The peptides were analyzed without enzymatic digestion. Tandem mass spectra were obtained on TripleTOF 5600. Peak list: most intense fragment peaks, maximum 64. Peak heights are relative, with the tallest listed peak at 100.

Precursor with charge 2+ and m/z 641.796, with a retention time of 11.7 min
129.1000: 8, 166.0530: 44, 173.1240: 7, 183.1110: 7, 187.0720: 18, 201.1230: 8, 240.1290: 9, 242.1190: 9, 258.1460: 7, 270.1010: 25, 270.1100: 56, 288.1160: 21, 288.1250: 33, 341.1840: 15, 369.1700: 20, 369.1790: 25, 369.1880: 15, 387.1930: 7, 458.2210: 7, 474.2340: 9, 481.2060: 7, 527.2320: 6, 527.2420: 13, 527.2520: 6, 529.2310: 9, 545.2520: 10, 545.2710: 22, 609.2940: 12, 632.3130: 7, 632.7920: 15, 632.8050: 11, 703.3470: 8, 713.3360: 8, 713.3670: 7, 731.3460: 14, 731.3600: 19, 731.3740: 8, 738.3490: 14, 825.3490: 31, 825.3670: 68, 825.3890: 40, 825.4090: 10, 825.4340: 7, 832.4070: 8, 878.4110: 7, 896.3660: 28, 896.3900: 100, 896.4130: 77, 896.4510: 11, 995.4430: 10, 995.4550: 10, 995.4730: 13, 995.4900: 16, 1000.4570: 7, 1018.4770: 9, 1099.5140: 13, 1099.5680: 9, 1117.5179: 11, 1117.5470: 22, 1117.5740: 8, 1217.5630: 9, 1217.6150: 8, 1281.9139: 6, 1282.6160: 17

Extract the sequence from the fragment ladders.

Precursor m/z 641.796, charge 2+, neutral mass 1281.577 Da.

y ladder (C-terminus first), start = water + proton (19.018):
y1 166.0530: +147.0352 = M(+15.99)
y(n) 481.2060: +315.1530 = a gap (residues unknown)
y(n) 609.2940: +128.0880 = K
y(n) 738.3490: +129.0550 = E
y(n) 825.3670: +87.0180 = S
y(n) 896.4130: +71.0460 = A
y(n) 995.4730: +99.0600 = V
Last y ion to whole peptide (MH+): 287.11 = a gap that could be T + W

With a proton (1.007) as the starting point, the b ladder from the N-terminus reads:
b(n) 187.0720: +186.0647 = a gap that could be W, or A + D, or E + G
b(n) 288.1160: +101.0440 = T
b(n) 387.1930: +99.0770 = V
b(n) 458.2210: +71.0280 = A
b(n) 545.2520: +87.0310 = S
b(n) 1018.4770: +473.2250 = a gap (residues unknown)
b(n) 1117.5470: +99.0700 = V
Between the last b ion and the whole peptide (MH+ - H2O): 147.03 = M(+15.99)

From b 1018.4770, y 481.2060 and the neutral mass: 216.09 = a gap that could be C + L/I, or D + T, or E + S

These steps get as far as <gap 186.0647>TVASEK<gap 216.09>VM(+15.99), leaving the gaps open.

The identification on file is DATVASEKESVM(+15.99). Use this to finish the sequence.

186.0647 Da is DA, whose residues add up to 186.064.
216.09 Da is ES, whose residues add up to 216.075.
Whole peptide: calculated 1281.576 Da, measured 1281.577.

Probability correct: 0.99
Identified fragments:
166.0530,y(1) +M(+15.99)
481.2060,y(4) +ESV
609.2940,y(5) +K
738.3490,y(6) +E
825.3670,y(7) +S
896.4130,y(8) +A
995.4730,y(9) +V
187.0720,b(2) +DA
288.1160,b(3) +T
387.1930,b(4) +V
458.2210,b(5) +A
545.2520,b(6) +S
1018.4770,b(10)
1117.5470,b(11) +V
201.1230,y(2)-CH4SO
832.4070,y(8)-CH4SO
878.4110,y(8)-H2O
270.1100,b(3)-H2O
369.1790,b(4)-H2O
527.2420,b(6)-H2O
1000.4570,b(10)-H2O
1099.5140,b(11)-H2O
632.7920,p-H2O++
258.1460,internal EK